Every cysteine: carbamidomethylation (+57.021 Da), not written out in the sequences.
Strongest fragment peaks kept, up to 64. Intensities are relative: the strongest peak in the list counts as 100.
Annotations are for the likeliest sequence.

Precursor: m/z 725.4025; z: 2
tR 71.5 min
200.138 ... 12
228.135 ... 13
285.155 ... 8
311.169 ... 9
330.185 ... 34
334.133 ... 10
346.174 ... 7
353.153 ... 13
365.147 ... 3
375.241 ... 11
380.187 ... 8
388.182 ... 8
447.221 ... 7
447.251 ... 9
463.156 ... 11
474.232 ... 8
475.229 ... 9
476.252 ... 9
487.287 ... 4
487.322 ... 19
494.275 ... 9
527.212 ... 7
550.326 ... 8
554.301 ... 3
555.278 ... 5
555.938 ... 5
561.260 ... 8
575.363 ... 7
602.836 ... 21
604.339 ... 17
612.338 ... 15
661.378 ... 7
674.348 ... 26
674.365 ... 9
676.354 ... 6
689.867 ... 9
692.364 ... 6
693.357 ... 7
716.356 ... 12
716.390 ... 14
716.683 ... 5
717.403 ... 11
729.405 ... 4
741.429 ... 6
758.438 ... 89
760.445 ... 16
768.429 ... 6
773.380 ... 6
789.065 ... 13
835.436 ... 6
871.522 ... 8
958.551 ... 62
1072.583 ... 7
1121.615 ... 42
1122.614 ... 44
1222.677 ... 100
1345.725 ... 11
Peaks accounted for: y4 = 487.322 | y6 = 661.378 | y7 = 758.438 | y8 = 871.522 | y9 = 958.551 | y10 = 1121.615 | y11 = 1222.677 | b2 = 228.135 | b6 = 692.364 | y11-H2O(2+) = 602.836 | b3-H2O = 311.169 | b4-H2O = 474.232 | b5-H2O = 561.260 | b6-H2O = 674.348 | a2 = 200.138 | parent-H2O(2+) = 716.390 | y10 M+1 = 1122.614
Possible identities:
  NITYSLPSSLVQK	99%
PTMs: none
Formula: C65H108N16O21
Monoisotopic mass: 1448.7875 Da
Matched intensity: 57%
Cleavages seen: 7 of 12
Protein: SusC-like TonB-dependent receptor (Fjoh_0403, A5FMY7)
Position in protein: 1012-1024
Protein's organism: Flavobacterium johnsoniae
Peptide ends: one end was not made by the enzyme
Order taken from the database: N1-I2, L10-K13

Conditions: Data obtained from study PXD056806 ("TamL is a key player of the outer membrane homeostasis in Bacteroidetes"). In terms of species, the sample is from Flavobacterium johnsoniae. Sample details: medium: CYE medium. Cleaved with trypsin. Instrument for these spectra: timsTOF Pro.